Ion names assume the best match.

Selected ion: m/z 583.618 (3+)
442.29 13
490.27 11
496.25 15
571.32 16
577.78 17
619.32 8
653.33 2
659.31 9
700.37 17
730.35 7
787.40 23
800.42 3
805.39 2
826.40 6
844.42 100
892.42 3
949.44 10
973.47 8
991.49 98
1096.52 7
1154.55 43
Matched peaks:
b5	490.27
y5	619.32
b6	653.33
y6	805.39
y7	892.42
y8	949.44
y9	1096.52
Best candidate: ALAAYYFGSE(cam)EAMIR (doubtful, 35%)

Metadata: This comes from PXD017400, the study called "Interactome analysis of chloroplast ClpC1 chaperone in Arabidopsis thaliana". Sample organism: Arabidopsis thaliana. Sample details: material: rosette leaf, StrepTactin affinity eluate. The digest was prepared with trypsin. Mass spectrometer used: Q Exactive.